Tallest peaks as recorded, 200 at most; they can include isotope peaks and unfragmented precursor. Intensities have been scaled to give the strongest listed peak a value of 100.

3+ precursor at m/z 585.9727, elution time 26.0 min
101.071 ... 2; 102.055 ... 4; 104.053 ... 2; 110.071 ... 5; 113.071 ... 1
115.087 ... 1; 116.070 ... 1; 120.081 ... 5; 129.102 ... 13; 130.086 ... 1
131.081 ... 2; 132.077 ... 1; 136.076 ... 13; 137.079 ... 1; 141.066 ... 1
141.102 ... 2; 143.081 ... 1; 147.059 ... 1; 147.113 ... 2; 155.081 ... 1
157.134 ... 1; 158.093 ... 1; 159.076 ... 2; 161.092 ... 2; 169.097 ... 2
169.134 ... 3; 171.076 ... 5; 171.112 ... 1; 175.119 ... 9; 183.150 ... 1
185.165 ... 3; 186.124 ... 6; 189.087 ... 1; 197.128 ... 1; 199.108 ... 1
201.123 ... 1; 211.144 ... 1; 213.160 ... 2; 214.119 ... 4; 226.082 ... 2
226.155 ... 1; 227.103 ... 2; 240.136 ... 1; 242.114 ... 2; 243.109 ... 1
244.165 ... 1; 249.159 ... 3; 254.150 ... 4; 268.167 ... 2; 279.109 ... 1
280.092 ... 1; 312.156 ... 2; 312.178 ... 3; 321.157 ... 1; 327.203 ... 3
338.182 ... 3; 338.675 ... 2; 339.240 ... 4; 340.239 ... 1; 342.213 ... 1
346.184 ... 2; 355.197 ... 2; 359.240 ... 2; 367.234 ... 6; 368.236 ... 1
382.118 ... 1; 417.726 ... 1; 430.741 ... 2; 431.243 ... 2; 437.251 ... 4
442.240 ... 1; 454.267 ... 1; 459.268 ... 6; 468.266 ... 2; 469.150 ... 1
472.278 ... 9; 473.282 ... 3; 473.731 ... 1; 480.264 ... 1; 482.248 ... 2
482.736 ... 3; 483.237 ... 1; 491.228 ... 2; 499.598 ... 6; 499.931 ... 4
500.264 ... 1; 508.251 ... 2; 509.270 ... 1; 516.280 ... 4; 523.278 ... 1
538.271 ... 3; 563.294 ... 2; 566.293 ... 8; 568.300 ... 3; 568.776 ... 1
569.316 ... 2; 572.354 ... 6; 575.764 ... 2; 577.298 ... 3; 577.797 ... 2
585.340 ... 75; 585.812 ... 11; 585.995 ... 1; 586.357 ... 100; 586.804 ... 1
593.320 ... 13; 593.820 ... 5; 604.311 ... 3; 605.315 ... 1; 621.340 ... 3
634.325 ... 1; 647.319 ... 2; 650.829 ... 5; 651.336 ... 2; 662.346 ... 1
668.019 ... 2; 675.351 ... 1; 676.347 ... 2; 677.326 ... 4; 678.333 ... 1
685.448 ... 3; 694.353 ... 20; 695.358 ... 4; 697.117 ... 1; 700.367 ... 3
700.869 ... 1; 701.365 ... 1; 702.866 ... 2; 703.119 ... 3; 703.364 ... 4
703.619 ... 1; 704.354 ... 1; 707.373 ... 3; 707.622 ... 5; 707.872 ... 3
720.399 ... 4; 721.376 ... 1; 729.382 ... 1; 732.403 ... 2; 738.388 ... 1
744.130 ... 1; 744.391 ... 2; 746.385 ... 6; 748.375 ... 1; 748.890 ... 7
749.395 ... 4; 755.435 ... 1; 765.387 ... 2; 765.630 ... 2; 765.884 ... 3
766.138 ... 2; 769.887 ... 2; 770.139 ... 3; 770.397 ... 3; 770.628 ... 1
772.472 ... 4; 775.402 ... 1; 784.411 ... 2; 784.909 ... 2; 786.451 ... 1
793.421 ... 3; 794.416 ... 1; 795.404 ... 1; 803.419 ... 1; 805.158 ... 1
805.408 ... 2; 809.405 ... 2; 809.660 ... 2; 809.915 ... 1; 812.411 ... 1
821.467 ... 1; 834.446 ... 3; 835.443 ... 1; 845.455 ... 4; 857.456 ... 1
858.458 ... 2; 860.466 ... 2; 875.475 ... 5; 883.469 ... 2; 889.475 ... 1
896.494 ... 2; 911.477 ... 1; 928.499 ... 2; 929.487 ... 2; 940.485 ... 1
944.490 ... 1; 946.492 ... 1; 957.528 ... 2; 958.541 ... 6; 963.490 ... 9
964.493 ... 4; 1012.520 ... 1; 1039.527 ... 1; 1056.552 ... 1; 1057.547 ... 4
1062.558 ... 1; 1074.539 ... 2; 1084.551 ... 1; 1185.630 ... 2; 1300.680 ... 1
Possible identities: {"LQEHLVNEVQEVYR": 0.99}
Modified residues: none
Formula: C77H122N22O25
Theoretical neutral mass: 1754.8951 Da
Error: +0.6 ppm
Taxon: Akkermansia muciniphila
Precursor neutral mass: 1754.896 Da
Order taken from the database: L1-H4
Matched peaks: 101.071 = imm(Q), 102.055 = imm(E), 110.071 = imm(H), 136.076 = imm(Y), 137.079 = imm(Y) iso1, 158.093 = y1-NH3, 175.119 = y1, 321.157 = y2-NH3, 327.203 = int. LVN, 338.182 = y2, 338.675 = y5-H2O 2+, 417.726 = b7 2+, 437.251 = y3, 473.731 = b8-NH3 2+, 482.248 = b8 2+, 491.228 = b4-NH3, 508.251 = b4, 566.293 = y4, 604.311 = b5-NH3, 605.315 = b5-NH3 iso1, 621.340 = b5, 676.347 = y5-H2O, 677.326 = y5-NH3, 678.333 = y5-NH3 iso1, 694.353 = y5, 695.358 = y5 iso1, 720.399 = b6, 775.402 = y6-H2O, 793.421 = y6, 834.446 = b7, 835.443 = b7 iso1, 963.490 = b8, 964.493 = b8 iso1, 1062.558 = b9

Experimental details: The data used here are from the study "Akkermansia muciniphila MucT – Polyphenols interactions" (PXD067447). The sample under study is from Akkermansia muciniphila ATCC BAA-835. Recorded for this sample: strain: MucT (ATCC BAA-835); material: cells; medium: basal medium; treatment: vehicle control; time: 12 h. Cleaved with trypsin. The instrument was Orbitrap Exploris 480, and the fragmentation method was HCD.